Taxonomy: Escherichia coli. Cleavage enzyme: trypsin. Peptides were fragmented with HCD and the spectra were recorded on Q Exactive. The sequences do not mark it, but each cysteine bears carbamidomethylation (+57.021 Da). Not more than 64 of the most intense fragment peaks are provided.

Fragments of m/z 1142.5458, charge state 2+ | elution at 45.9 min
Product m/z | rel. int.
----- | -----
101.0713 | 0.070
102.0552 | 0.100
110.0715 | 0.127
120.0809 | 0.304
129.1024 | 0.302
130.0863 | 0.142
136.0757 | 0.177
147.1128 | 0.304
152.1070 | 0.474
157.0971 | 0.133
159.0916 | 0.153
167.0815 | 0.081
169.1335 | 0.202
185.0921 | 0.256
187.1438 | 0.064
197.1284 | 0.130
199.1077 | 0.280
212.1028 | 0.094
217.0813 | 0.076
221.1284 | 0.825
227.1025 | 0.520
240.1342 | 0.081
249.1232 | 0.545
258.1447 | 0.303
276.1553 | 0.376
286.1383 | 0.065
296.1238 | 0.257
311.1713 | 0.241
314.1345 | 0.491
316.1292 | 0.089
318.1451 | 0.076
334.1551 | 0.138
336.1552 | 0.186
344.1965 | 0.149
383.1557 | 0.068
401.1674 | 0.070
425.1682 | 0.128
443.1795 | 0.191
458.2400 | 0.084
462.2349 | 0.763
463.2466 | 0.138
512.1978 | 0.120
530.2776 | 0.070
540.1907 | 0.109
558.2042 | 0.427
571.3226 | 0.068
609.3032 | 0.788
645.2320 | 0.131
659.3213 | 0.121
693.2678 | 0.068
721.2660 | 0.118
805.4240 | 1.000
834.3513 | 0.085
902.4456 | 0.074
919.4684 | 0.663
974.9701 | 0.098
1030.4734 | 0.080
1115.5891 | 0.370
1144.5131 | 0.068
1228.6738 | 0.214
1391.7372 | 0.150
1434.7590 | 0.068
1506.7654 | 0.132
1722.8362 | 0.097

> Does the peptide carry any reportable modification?
Modified: yes (crotonylation on K11).

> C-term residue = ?
It is lysine (K).

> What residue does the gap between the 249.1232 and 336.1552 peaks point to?
The gap comes to 87.0320. The residue that fits is serine (S), residue mass 87.0320.

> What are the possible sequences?
TFSPESEDYLK[Crotonyl]NPVFWEK
Match probability: 0.99

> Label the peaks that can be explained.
{"immonium E": 102.0552, "immonium F": 120.0809, "y1-18": 129.1024, "y1-17": 130.0863, "immonium Y": 136.0757, "y1": 147.1128, "internal-SP-28": 157.0971, "immonium W": 159.0916, "internal-SP-18": 167.0815, "internal-PV-28": 169.1335, "internal-SP": 185.0921, "internal-PV": 197.1284, "internal-PE-28": 199.1077, "internal-NP": 212.1028, "internal-ES": 217.0813, "a2": 221.1284, "internal-PE": 227.1025, "b2": 249.1232, "y2-18": 258.1447, "y2": 276.1553, "internal-SPE-18": 296.1238, "internal-K[Crotonyl]N": 311.1713, "internal-SPE": 314.1345, "internal-WE": 316.1292, "b3-18": 318.1451, "internal-FW": 334.1551, "b3": 336.1552, "internal-PVF": 344.1965, "internal-SPES": 401.1674, "internal-PESE": 443.1795, "internal-NPVF": 458.2400, "y3": 462.2349, "internal-PVFW": 530.2776, "internal-PESED": 558.2042, "y4": 609.3032, "internal-PVFWE": 659.3213, "internal-PESEDY": 721.2660, "y6": 805.4240, "y7-17": 902.4456, "y7": 919.4684, "y15^2": 974.9701, "y8": 1115.5891, "y9": 1228.6738, "y10": 1391.7372, "y11": 1506.7654, "y13": 1722.8362}